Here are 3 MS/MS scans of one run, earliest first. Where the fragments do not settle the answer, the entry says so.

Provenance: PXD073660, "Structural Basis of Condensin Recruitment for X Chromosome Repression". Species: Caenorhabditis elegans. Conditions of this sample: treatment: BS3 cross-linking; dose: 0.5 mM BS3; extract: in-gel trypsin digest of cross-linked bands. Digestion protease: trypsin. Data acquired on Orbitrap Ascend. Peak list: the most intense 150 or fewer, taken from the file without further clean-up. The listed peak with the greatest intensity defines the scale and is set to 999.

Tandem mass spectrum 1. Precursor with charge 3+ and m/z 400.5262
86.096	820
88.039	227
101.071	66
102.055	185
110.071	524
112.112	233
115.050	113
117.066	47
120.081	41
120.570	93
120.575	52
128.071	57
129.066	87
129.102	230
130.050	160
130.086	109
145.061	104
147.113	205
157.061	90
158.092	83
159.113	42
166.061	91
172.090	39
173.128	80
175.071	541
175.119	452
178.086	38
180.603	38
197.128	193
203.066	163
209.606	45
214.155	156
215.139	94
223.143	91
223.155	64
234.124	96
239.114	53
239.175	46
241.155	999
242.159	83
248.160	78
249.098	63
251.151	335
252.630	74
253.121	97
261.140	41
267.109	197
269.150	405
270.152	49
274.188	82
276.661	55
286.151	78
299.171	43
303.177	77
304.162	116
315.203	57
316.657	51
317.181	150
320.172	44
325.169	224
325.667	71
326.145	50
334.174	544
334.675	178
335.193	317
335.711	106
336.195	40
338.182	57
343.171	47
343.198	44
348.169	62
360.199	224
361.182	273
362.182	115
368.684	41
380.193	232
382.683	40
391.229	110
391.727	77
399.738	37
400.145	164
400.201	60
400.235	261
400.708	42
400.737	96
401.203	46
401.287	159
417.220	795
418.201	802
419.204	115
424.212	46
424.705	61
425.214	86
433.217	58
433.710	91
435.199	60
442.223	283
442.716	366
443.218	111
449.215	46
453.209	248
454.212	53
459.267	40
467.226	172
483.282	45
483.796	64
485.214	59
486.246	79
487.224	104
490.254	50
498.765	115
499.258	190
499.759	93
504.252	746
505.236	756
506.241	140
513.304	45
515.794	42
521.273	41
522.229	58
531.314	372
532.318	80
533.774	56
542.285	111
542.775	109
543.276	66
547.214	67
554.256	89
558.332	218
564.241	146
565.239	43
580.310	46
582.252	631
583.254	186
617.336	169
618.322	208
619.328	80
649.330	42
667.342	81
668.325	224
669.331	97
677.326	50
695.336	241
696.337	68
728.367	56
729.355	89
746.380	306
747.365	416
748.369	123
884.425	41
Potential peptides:
- DSLHELSGGQ[+0.9840]R - 70%
- DSLHELSGGQR with an M+1 precursor - 5%
Assignments, taking the likeliest candidate: 86.096 [imm. L/I], 88.039 [a1], 102.055 [imm. E], 110.071 [imm. H], 115.050 [internal GG], 117.066 [internal SG-CO], 145.061 [internal SG], 158.092 [y1-NH3], 175.071 [a2], 175.119 [y1], 203.066 [b2], 209.606 [y4²⁺], 223.155 [internal LH-CO], 239.114 [internal HE-CO], 249.098 [internal HE-H2O], 251.151 [internal LH], 253.121 [y5²⁺], 267.109 [internal HE], 286.151 [y2-H2O], 304.162 [y2], 320.172 [internal SLH-H2O], 338.182 [internal SLH], 343.171 [y3-H2O], 348.169 [b6²⁺], 361.182 [y3], 362.182 [y10³⁺], 380.193 [internal LHE], 382.683 [b7-H2O²⁺], 418.201 [y4], 419.204 [y4 13C], 425.214 [a4], 433.710 [y8-H2O²⁺], 435.199 [b4-H2O], 442.716 [y8²⁺], 443.218 [y8²⁺ 13C], 453.209 [b4], 454.212 [b4 13C], 467.226 [internal SLHE], 487.224 [y5-H2O], 490.254 [y9-H2O²⁺], 499.258 [y9²⁺], 499.759 [y9²⁺ 13C], 505.236 [y5], 506.241 [y5 13C], 533.774 [y10-H2O²⁺], 542.775 [y10²⁺], 543.276 [y10²⁺ 13C], 554.256 [a5], 564.241 [b5-H2O], 582.252 [b5], 583.254 [b5 13C], 618.322 [y6], 619.328 [y6 13C], 667.342 [a6], 677.326 [b6-H2O], 695.336 [b6], 696.337 [b6 13C], 729.355 [y7-H2O], 747.365 [y7], 748.369 [y7 13C], 884.425 [y8]

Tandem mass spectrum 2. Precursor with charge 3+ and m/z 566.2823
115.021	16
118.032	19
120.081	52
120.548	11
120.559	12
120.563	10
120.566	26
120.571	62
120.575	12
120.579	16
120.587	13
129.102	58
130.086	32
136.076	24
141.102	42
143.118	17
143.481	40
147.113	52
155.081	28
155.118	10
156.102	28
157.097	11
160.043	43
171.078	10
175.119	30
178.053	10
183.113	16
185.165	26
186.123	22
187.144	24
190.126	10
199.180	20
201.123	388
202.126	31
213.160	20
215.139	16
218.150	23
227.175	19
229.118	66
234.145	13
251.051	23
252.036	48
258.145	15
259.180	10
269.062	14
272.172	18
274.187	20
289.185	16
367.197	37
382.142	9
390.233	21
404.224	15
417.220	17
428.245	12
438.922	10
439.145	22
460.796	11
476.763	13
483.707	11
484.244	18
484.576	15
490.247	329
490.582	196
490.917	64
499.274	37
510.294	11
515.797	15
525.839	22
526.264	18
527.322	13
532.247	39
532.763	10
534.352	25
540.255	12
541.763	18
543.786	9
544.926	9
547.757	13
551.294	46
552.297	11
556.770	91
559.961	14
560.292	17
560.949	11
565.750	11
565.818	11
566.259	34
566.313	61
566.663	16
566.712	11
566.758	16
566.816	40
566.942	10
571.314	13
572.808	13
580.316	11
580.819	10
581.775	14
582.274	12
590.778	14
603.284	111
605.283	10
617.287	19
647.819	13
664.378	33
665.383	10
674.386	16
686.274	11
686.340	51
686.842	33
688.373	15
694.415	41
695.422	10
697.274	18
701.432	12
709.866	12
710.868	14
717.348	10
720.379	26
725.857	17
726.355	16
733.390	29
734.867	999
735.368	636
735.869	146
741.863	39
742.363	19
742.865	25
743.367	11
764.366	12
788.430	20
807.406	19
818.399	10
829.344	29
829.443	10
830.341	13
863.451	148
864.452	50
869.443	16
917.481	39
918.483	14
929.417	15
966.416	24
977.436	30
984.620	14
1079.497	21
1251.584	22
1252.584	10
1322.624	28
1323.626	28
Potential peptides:
- DIPDDE[-18.0106]IEREITAAK - 60%
- DIPD[-18.0106]DEIEREITAAK - 10%
- DIPDD[-18.0106]EIEREITAAK - 10%
Assignments, taking the likeliest candidate: 129.102 [y1-H2O], 130.086 [y1-NH3], 147.113 [y1], 201.123 [a2], 202.126 [a2 13C], 218.150 [y2], 229.118 [b2], 289.185 [y3], 390.233 [y4], 439.145 [internal PDDE[-18.0106]], 490.247 [y13³⁺], 490.582 [y13³⁺ 13C], 490.917 [y13³⁺ 13C2], 515.797 [y9²⁺], 571.314 [y10²⁺], 686.340 [y12²⁺], 686.842 [y12²⁺ 13C], 725.857 [y13-H2O²⁺], 726.355 [y13-H2O²⁺ 13C], 734.867 [y13²⁺], 735.368 [y13²⁺ 13C], 735.869 [y13²⁺ 13C2]

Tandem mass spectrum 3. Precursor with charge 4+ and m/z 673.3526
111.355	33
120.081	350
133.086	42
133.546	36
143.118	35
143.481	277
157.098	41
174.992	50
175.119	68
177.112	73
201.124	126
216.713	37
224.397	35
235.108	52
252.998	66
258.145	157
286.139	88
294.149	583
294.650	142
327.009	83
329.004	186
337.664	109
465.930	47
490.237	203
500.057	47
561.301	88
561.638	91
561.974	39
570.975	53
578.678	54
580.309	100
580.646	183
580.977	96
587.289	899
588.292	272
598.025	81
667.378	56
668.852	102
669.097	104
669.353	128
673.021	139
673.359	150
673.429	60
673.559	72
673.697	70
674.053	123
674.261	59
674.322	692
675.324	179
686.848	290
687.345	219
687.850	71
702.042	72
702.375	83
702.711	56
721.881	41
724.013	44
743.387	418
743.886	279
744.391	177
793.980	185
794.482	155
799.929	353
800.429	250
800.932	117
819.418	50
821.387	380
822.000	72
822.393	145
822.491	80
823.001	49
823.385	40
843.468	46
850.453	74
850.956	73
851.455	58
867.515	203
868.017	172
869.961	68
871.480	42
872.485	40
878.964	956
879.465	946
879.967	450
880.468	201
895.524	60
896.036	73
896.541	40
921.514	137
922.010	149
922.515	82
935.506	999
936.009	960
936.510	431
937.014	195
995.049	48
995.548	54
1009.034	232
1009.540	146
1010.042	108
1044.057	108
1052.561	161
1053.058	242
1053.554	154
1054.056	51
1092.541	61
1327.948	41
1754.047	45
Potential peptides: none found